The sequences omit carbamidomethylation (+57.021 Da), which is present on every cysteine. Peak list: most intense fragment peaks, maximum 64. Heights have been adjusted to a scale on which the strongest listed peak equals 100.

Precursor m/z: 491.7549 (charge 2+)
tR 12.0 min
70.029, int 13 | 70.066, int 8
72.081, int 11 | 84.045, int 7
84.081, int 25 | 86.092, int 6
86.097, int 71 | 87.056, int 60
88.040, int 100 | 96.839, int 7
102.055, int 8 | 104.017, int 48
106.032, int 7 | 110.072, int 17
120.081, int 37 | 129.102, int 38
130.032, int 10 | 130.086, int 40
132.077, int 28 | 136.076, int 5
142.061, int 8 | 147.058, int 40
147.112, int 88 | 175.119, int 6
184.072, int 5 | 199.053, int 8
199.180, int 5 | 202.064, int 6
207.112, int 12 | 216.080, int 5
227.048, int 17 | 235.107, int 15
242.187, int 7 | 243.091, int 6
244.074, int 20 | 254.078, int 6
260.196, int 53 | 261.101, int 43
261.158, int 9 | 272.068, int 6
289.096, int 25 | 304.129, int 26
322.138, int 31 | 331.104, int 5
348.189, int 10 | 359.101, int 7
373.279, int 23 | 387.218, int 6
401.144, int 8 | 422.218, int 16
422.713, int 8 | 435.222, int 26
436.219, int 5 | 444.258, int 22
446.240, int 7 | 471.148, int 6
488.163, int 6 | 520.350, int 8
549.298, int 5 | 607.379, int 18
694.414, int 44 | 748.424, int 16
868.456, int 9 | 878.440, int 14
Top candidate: CAGSSLFLK
Match confidence: strong, 95%
Mods: only the fixed ones | Formula: C43H71N11O13S | Calculated monoisotopic mass: 981.4954 Da | Matched intensity: 42% | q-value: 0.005 | Observed mass: 981.495 Da | Stretches of unproven order: C1-G3, L6-F7
Peak labels:
70.029, int 13 [?] | 70.066, int 8 [?]
72.081, int 11 [?] | 84.045, int 7 [?]
84.081, int 25 [immonium K-NH3] | 86.092, int 6 [?]
86.097, int 71 [immonium L/I] | 87.056, int 60 [?]
88.040, int 100 [?] | 96.839, int 7 [?]
102.055, int 8 [?] | 104.017, int 48 [?]
106.032, int 7 [?] | 110.072, int 17 [?]
120.081, int 37 [immonium F] | 129.102, int 38 [y1-H2O]
130.032, int 10 [?] | 130.086, int 40 [y1-NH3]
132.077, int 28 [?] | 136.076, int 5 [?]
142.061, int 8 [?] | 147.058, int 40 [?]
147.112, int 88 [y1] | 175.119, int 6 [?]
184.072, int 5 [?] | 199.053, int 8 [?]
199.180, int 5 [?] | 202.064, int 6 [?]
207.112, int 12 [?] | 216.080, int 5 [?]
227.048, int 17 [?] | 235.107, int 15 [?]
242.187, int 7 [y2-H2O] | 243.091, int 6 [?]
244.074, int 20 [?] | 254.078, int 6 [?]
260.196, int 53 [y2] | 261.101, int 43 [a3]
261.158, int 9 [?] | 272.068, int 6 [?]
289.096, int 25 [b3] | 304.129, int 26 [?]
322.138, int 31 [?] | 331.104, int 5 [?]
348.189, int 10 [SLF internal] | 359.101, int 7 [?]
373.279, int 23 [?] | 387.218, int 6 [?]
401.144, int 8 [?] | 422.218, int 16 [?]
422.713, int 8 [?] | 435.222, int 26 [SSLF internal]
436.219, int 5 [?] | 444.258, int 22 [?]
446.240, int 7 [?] | 471.148, int 6 [?]
488.163, int 6 [?] | 520.350, int 8 [y4]
549.298, int 5 [?] | 607.379, int 18 [y5]
694.414, int 44 [y6] | 748.424, int 16 [?]
868.456, int 9 [?] | 878.440, int 14 [?]

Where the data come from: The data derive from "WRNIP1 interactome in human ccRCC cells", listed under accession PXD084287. Sample: Homo sapiens. Conditions of this sample: strain: 786-O; material: cell lysate immunoprecipitate; health: clear cell renal cell carcinoma; treatment: MG132; time: 6 h; extract: anti-WRNIP1 immunoprecipitation. The protein sample was treated with trypsin for digestion. Instrument = Q Exactive HF; fragmentation = HCD.